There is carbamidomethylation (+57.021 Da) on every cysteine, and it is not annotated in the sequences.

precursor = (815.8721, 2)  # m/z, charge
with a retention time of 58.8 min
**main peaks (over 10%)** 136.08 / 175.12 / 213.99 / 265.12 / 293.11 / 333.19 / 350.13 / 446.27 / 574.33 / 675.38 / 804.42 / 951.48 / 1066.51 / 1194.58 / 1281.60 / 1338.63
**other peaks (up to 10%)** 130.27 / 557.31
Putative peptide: YEGSQDFETQLGTR (high)
Theoretical neutral mass: 1629.7271 Da | Precursor mass error: +1.6 ppm | Explained intensity: 98% | Backbone bonds with an ion: 11 of 13
Peak annotations: immonium Y 136.08, y1 175.12, a2 265.12, b2 293.11, y3 333.19, b3 350.13, y4 446.27, y5-NH3 557.31, y5 574.33, y6 675.38, y7 804.42, y8 951.48, y9 1066.51, y10 1194.58, y11 1281.60, y12 1338.63

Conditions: Species of origin: Microbacterium sp. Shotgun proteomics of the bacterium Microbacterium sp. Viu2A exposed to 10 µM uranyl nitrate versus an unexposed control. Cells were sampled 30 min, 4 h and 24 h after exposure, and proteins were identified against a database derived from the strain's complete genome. Recorded for this sample: strain: Viu2A. Cleavage enzyme: trypsin. The mass spectrometer used for acquisition was Q Exactive HF.